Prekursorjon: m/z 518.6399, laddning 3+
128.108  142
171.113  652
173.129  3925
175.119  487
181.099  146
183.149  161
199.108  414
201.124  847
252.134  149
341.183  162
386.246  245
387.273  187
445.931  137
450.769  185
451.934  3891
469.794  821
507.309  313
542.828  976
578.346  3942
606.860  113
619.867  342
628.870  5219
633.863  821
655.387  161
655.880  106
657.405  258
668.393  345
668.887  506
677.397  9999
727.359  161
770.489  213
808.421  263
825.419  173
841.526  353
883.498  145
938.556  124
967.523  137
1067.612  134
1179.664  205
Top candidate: SIPTAAIERVEVLR
Estimated confidence: 0.99
PTMs: none | Elemental formula: C68H120N20O21 | Calculated mass: 1552.8937 Da | Precursor error: +2.7 ppm | Explained intensity: 90% | Bonds covered: 10 of 13 | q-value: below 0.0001 | Protein match: Outer membrane insertion C-terminal signal (Celly_1643, F0RAC3) | Position in protein: 210-223 | Residues the ladder does not order: S1-I2, R9-E11
Annotation: 175.119 is y1; 387.273 is y3; 386.246 is y6 2+; 450.769 is y7 2+; 507.309 is y8 2+; 542.828 is y9 2+; 578.346 is y10 2+; 628.870 is y11 2+; 677.397 is y12 2+; 451.934 is y12 3+; 201.124 is b2; 633.863 is b12 2+; 883.498 is y7-NH3; 619.867 is y11-H2O 2+; 668.393 is y12-H2O 2+; 668.887 is y12-NH3 2+; 173.129 is a2; 171.113 is PT-CO internal; 181.099 is PT-H2O internal; 199.108 is PT internal; 341.183 is PTAA internal

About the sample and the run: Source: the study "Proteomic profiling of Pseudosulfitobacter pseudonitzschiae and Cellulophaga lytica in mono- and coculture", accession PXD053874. The study's record names Cellulophaga lytica and Pseudosulfitobacter pseudonitzschiae. The study examines how coculture on agar affects the proteomes of the marine bacteria Pseudosulfitobacter pseudonitzschiae SW and Cellulophaga lytica PlyA2, which interact through microbial hitchhiking. Monocultures of each strain and cocultures were grown on rich marine agar, with four biological replicate plates per condition, and analysed by label-free shotgun proteomics. Sample conditions: material: cells from agar colonies; medium: RMAR agar (1.2% agar). Protein cleavage by trypsin. MS instrument: Orbitrap Exploris 480 | fragmentation: HCD.